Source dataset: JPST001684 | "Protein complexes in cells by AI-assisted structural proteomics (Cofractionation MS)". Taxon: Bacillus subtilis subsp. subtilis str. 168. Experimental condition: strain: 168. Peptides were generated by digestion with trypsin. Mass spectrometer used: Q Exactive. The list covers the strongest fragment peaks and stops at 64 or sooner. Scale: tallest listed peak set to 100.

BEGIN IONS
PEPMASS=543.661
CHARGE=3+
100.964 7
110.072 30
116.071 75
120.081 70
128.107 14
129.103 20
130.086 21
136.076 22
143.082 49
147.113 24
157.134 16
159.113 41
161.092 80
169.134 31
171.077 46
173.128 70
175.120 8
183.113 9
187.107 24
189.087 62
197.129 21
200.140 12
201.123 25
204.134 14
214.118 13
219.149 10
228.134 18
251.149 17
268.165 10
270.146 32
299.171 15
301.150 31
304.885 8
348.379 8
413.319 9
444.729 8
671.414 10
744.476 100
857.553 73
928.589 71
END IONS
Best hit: STVSVNLAISLARLGK [99%]
Theoretical neutral mass: 1627.9621 Da | Share of listed intensity explained: 66% | Bonds covered: 8 of 15 | Species: Bacillus subtilis | Order taken from the database: S1-T2, S4-L7, S10-R13
Peak assignments: y(1)-18 at 129.103 | y(1)-17 at 130.086 | y(1) at 147.113 | y(3)^2 at 159.113 | a(2) at 161.092 | b(2)-18 at 171.077 | internal TV-28 at 173.128 | internal TV-18 at 183.113 | y(2)-17 at 187.107 | b(2) at 189.087 | internal NL-28 at 200.140 | internal TV at 201.123 | y(2) at 204.134 | internal VN at 214.118 | internal NL at 228.134 | b(3)-18 at 270.146 | internal NLA at 299.171 | internal SVN at 301.150 | y(13)^2 at 671.414 | y(7) at 744.476 | y(8) at 857.553 | y(9) at 928.589